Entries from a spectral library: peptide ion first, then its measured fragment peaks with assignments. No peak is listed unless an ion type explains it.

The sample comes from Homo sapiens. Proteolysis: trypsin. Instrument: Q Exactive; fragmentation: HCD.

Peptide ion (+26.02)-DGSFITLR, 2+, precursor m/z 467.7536
736.4346=20 (y6)
718.4171=3 (y6-H2O)
649.4021=46 (y5)
502.3341=63 (y4)
484.3265=4 (y4-H2O)
415.1594=3 (b4-H2O)
389.2498=57 (y3)
372.2241=8 (y3-NH3)
362.2062=4 (int. FIT)
288.2019=12 (y2)
286.1024=19 (b3)
271.1758=12 (y2-NH3)
268.0922=22 (b3-H2O)
261.1595=5 (int. FI)
258.1076=16 (a3)
235.1060=5 (int. SF)
233.1644=10 (int. FI-CO)
215.1384=12 (int. IT)
207.1118=9 (int. SF-CO)
199.0710=44 (b2)
197.1286=6 (int. IT-H2O)
187.1438=17 (int. IT-CO)
175.1187=59 (y1)
171.0761=60 (a2)
158.0921=11 (y1-NH3)
142.0495=4 (b1)
120.0808=100 (Imm-F)
114.0552=9 (a1)
112.0871=5 (Imm-R-NH3)
Estimated probability: 0.90